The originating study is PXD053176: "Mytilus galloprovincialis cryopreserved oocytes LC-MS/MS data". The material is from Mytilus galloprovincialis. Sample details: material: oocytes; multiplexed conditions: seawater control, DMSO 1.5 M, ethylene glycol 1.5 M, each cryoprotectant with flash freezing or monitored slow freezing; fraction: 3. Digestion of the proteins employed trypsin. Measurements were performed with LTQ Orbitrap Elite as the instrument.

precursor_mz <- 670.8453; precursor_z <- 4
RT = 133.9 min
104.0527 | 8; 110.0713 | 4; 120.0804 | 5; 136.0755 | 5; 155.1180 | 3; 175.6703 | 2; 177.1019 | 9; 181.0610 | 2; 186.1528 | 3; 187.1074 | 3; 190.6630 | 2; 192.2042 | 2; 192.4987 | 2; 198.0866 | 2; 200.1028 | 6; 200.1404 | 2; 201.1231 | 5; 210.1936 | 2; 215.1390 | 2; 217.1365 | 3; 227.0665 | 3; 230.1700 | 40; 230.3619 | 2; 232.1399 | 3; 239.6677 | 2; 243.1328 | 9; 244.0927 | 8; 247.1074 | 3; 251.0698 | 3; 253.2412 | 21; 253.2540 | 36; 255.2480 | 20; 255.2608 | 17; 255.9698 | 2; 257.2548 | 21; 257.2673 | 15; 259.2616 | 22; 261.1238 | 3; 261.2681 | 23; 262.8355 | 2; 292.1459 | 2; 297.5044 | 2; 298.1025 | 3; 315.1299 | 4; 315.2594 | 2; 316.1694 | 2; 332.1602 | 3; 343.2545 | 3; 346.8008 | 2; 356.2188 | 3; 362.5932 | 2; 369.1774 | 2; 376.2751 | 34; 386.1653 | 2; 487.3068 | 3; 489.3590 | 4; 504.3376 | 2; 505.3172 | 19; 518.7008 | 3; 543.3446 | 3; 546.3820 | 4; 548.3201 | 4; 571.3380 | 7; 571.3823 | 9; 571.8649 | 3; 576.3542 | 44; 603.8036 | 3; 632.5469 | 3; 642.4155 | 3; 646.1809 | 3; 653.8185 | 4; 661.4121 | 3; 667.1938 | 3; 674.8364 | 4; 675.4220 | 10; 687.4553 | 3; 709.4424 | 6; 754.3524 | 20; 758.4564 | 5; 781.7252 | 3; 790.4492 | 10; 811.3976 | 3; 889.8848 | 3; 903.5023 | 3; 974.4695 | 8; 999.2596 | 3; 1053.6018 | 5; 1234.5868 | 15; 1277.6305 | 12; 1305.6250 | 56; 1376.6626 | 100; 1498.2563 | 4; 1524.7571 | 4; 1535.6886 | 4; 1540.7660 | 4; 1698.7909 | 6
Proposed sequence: [+229.1629]-ADRDEASPYAAMLAAQDVAEK[+229.1629] (confident, 99%)
Elemental formula: C109[13C]8H188N28[15N]2O39S
Calculated mass: 2679.3580 Da
Intensity explained: 51%
Protein match: Small subunit ribosomal protein S14e (MGAL_10B035440, A0A8B6EGQ2)
Position in protein: 72-92
Measured neutral mass: 2679.352 Da
Matched peaks:
104.0527 → Imm-M
136.0755 → Imm-Y
200.1028 → int(AQ)
230.1700 → intact tag
244.0927 → int(QD)
261.1238 → int(PY)
315.1299 → int(AQD)
316.1694 → int(AML)
332.1602 → int(PYA)
376.2751 → y1
386.1653 → int(AAQD)
487.3068 → y2-H2O
505.3172 → y2
576.3542 → y3
675.4220 → y4
754.3524 → b12++
790.4492 → y5
974.4695 → b7
1234.5868 → b9
1277.6305 → a10
1305.6250 → b10
1376.6626 → b11